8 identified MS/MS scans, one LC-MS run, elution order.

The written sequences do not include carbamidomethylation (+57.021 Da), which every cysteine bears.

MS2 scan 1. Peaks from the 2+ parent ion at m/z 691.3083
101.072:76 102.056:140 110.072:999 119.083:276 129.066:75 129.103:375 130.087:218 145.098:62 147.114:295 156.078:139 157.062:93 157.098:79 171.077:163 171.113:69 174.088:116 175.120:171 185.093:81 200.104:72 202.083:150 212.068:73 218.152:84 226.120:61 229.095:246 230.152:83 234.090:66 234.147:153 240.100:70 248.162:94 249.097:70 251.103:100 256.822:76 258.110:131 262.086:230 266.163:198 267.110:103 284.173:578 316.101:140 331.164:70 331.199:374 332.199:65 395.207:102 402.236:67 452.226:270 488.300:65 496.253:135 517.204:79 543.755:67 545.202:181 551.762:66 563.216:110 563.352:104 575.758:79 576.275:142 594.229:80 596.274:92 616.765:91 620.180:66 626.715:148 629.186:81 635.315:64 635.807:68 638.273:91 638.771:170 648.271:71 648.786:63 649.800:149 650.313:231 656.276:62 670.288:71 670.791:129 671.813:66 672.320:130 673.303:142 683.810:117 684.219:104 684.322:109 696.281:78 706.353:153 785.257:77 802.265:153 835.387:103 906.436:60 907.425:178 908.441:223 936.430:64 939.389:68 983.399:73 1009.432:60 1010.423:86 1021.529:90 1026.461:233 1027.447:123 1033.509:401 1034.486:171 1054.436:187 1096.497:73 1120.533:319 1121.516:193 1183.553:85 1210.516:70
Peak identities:
102.056  imm. E
175.120  y1
234.090  a2
262.086  b2
551.762  y11-H2O^2
635.315  y6
706.353  y7
835.387  y8
936.430  y9
1033.509  y10
1120.533  y11
Call: TCSPTEANATSSR, probability 0.90
Error: +5.9 ppm | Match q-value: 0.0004 | Precursor neutral mass: 1380.602 Da

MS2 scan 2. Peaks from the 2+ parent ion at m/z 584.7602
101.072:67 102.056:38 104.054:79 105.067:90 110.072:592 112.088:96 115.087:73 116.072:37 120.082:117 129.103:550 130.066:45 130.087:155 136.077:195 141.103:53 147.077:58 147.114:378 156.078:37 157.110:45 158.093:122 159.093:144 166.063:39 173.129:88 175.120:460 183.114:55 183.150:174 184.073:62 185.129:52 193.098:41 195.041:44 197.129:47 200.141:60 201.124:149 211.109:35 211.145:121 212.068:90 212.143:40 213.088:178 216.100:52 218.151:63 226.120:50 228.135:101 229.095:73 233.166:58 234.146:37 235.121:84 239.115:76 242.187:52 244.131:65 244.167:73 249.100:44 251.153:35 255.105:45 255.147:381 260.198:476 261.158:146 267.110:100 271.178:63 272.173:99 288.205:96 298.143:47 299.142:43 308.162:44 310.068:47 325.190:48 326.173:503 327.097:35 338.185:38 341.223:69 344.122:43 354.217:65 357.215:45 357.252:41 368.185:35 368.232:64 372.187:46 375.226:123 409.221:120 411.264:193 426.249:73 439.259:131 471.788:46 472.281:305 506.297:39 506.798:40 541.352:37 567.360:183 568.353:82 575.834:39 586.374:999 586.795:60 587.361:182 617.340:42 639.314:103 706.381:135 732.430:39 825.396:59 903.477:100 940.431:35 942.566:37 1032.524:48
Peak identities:
101.072  imm. Q
129.103  y1-H2O
130.087  y1-NH3
136.077  imm. Y
147.114  y1
159.093  imm. W
212.068  b2-NH3
229.095  b2
244.131  y2-NH3
261.158  y2
327.097  b3-NH3
344.122  b3
372.187  y3-NH3
639.314  y5
825.396  y6
940.431  y7
Call: NNDWSYQNK, probability 0.90
Error: +9.7 ppm | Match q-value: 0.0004 | Precursor neutral mass: 1167.506 Da

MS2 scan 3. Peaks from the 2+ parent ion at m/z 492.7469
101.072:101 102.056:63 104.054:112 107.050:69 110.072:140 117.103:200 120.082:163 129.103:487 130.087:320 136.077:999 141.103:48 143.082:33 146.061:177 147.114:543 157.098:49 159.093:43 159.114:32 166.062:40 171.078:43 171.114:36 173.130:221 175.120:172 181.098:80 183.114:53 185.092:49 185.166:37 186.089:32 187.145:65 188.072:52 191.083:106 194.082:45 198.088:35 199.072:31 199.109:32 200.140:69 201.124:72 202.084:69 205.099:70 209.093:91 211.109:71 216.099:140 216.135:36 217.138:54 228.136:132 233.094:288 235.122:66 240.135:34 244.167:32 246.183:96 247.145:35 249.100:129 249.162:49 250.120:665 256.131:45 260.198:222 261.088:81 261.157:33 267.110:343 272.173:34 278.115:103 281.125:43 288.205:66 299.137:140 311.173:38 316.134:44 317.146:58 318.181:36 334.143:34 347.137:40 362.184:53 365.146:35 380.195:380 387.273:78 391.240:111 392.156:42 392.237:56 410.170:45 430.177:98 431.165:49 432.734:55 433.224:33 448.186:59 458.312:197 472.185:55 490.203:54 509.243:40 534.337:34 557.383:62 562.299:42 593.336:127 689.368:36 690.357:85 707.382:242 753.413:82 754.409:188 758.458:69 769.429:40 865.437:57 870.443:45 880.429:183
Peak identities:
104.054  imm. M
129.103  y1-H2O
130.087  y1-NH3
136.077  imm. Y
147.114  y1
250.120  a2
260.198  y2
261.088  b2-NH3
278.115  b2
299.137  NTT-H2O internal
316.134  TTM-H2O internal
317.146  NTT internal
334.143  TTM internal
391.240  y3
392.156  b3
448.186  NTTM internal
593.336  y5
689.368  y6-H2O
690.357  y6-NH3
707.382  y6
870.443  y7
Call: NYNTTMIK, probability 0.99
Error: +4.7 ppm | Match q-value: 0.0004 | Precursor neutral mass: 983.479 Da
Another precursor seems to contribute: EPSNVAVIR, 2+, precursor 492.78. Ions: y1 175.120, y2 288.205, y3 387.273, y4 458.312, y5 557.383, y7 758.458

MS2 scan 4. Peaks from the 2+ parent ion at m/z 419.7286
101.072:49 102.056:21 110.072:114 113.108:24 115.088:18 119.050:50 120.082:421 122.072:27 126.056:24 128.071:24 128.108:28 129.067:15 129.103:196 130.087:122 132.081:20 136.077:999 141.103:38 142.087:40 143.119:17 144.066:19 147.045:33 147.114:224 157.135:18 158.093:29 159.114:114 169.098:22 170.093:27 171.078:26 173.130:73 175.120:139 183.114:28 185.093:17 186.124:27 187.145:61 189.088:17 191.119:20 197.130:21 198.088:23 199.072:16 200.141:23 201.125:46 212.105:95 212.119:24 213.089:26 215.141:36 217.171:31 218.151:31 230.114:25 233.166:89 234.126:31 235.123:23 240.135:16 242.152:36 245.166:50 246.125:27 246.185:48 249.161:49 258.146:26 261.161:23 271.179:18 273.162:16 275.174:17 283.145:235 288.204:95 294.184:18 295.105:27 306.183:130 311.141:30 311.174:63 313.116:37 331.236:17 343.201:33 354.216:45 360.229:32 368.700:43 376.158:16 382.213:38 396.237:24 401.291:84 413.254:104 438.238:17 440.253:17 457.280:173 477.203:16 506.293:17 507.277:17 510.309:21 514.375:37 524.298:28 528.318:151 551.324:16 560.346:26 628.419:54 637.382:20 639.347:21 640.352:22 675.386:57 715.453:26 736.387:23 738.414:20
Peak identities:
120.082  imm. F
129.103  y1-H2O
130.087  y1-NH3
136.077  imm. Y
141.103  AP-CO internal
147.114  y1
169.098  AP internal
212.105  PN internal
246.185  y2
283.145  a2
311.141  b2
311.174  PNV internal
343.201  y3-NH3
360.229  y3
382.213  APNV internal
440.253  y4-NH3
457.280  y4
528.318  y5
675.386  y6
Call: YFAPNVK, probability 0.99
Error: +5.0 ppm | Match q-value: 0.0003 | Precursor neutral mass: 837.443 Da

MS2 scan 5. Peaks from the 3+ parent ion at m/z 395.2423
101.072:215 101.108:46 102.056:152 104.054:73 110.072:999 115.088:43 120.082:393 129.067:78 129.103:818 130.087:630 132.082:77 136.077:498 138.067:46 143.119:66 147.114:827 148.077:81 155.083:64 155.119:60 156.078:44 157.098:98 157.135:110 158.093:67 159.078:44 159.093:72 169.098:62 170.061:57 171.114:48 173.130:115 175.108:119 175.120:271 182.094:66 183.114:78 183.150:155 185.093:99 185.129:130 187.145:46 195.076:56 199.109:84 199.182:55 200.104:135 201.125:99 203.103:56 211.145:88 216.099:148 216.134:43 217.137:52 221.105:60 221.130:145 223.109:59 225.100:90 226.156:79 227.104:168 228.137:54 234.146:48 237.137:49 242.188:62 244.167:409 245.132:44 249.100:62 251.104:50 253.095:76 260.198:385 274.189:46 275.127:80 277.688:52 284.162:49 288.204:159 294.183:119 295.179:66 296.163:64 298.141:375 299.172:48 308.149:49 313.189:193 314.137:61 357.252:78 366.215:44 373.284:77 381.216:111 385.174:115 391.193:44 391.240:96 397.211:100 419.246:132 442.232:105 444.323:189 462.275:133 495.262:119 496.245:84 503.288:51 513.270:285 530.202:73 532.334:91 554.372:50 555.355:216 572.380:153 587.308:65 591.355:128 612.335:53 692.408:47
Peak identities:
101.072  imm. Q
101.108  a1
102.056  imm. E
129.103  y1-H2O
130.087  y1-NH3
147.114  y1
157.098  b3^2
187.145  y3^2
199.109  b2-NH3
216.134  b2
242.188  y2-H2O
260.198  y2
295.179  b3-H2O
296.163  b3-NH3
298.141  PEA internal
299.172  AVQ internal
313.189  b3
314.137  SPE internal
373.284  y3
385.174  SPEA internal
397.211  PEAV internal
442.232  b4
444.323  y4
495.262  b5-H2O
496.245  b5-NH3
513.270  b5
555.355  y5-NH3
572.380  y5
612.335  b6
Call: KSPEAVQAILK, probability 0.99
Error: +6.6 ppm | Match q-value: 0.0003 | Precursor neutral mass: 1182.705 Da

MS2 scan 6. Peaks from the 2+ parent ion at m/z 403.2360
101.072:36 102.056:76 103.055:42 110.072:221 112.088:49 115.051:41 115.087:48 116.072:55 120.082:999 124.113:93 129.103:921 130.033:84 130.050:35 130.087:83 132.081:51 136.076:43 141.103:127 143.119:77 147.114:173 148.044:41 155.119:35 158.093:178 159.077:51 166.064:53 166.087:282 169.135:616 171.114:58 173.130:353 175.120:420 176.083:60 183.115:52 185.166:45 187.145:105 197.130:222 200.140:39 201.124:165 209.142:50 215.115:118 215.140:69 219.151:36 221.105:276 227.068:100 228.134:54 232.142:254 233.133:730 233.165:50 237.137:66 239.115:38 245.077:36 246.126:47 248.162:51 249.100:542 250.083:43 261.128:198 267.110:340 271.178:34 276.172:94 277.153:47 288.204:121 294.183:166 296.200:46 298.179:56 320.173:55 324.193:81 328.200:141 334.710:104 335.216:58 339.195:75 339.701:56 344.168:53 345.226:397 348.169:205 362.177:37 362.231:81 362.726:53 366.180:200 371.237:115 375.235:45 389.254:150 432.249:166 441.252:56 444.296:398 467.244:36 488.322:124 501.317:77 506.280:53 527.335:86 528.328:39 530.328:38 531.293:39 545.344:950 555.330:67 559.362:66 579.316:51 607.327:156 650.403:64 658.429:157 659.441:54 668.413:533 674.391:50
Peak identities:
112.088  imm. R-NH3
158.093  y1-NH3
175.120  y1
197.130  b2-CH4SO
215.115  y2-NH3
232.142  y2
233.133  a2
261.128  b2
298.179  b3-CH4SO
328.200  y3-NH3
344.168  b3-H2O
345.226  y3
362.177  b3
371.237  precursor-CH4SO^2
444.296  y4
527.335  y5-H2O
545.344  y5
658.429  y6
Call: M(+15.99)LTVLGR, probability 0.99
Error: +5.8 ppm | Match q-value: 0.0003 | Precursor neutral mass: 804.457 Da

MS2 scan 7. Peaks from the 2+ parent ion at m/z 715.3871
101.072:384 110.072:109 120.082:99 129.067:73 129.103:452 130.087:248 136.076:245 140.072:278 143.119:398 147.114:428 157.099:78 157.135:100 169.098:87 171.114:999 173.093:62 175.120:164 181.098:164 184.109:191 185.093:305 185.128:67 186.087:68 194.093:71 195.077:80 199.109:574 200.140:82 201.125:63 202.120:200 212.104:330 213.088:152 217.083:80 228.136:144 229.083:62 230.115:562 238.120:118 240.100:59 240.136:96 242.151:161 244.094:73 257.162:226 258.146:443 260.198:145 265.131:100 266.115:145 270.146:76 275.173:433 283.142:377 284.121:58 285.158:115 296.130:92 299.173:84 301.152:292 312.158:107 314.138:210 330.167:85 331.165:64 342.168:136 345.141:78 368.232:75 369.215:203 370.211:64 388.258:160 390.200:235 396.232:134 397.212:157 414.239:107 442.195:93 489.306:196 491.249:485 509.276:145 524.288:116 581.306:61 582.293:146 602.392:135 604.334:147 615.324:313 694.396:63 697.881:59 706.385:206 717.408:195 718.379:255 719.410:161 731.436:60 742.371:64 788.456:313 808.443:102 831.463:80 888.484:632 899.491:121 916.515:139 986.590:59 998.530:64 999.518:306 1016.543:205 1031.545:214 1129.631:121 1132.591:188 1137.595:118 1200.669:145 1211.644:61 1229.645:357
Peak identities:
101.072  a1
129.103  y1-H2O
130.087  y1-NH3
143.119  GL-CO internal
147.114  y1
157.135  AL-CO internal
171.114  GL internal
173.093  TA internal
185.128  AL internal
186.087  QG internal
200.140  LN-CO internal
202.120  a2
212.104  b2-H2O
213.088  b2-NH3
217.083  TD internal
228.136  LN internal
230.115  b2
242.151  LQ internal
244.094  DQ internal
257.162  y2-H2O
258.146  y2-NH3
275.173  y2
283.142  b3-H2O
285.158  GLN internal
299.173  LQG internal
301.152  b3
312.158  ITD-H2O internal
330.167  ITD internal
345.141  TDQ internal
370.211  ALQG internal
390.200  y3
397.212  b4-NH3
414.239  b4
491.249  y4
524.288  b5-H2O
581.306  b6-H2O
582.293  b6-NH3
604.334  y5
694.396  b7-H2O
706.385  precursor-H2O^2
718.379  y6
808.443  b8-H2O
831.463  y7
888.484  y8
998.530  y9-H2O
999.518  y9-NH3
1016.543  y9
1129.631  y10
1137.595  b11-H2O
1200.669  y11
Call: QTALQGLNITDQK, probability 0.99
Error: +1.7 ppm | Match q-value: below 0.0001 | Precursor neutral mass: 1428.760 Da

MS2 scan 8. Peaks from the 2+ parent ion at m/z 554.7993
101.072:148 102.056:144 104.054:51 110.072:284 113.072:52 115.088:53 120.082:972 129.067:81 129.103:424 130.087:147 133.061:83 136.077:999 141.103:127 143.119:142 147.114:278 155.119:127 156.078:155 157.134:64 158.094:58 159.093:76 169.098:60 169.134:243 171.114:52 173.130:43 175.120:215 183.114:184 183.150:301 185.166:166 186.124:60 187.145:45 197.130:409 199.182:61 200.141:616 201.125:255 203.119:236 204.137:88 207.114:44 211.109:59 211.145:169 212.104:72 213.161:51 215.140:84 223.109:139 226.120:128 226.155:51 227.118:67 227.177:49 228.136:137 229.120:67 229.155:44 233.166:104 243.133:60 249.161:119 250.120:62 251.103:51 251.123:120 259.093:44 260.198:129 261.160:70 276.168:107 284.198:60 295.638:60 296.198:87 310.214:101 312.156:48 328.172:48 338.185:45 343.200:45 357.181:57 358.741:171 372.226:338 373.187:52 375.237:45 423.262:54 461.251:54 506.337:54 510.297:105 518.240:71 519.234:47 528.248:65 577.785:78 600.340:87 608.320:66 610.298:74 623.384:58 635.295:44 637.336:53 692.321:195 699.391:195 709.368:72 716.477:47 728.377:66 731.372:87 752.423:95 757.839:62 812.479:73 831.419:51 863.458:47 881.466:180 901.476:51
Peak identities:
102.056  imm. E
129.103  y1-H2O
130.087  y1-NH3
136.077  imm. Y
147.114  y1
200.141  a2
211.109  b2-NH3
228.136  b2
260.198  y2
357.181  b3
423.262  y3
510.297  y4
623.384  y5
752.423  y6
863.458  y7-H2O
881.466  y7
Call: NLEELSYLK, probability 0.99
Error: +2.6 ppm | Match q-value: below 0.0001 | Precursor neutral mass: 1107.584 Da
Another precursor seems to contribute: VPVLPMVPAGK, 2+, precursor 554.34. Ions: b2 197.130, y2 204.137, b3 296.198, y4 372.226, b5 506.337, y7 699.391, y8 812.479

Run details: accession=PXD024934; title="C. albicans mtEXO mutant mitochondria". Species: Candida albicans. Recorded for this sample: material: isolated mitochondria; extract: FASP trypsin digest. Protein cleavage by trypsin. Acquisition details: instrument LTQ Orbitrap Elite, fragmentation HCD.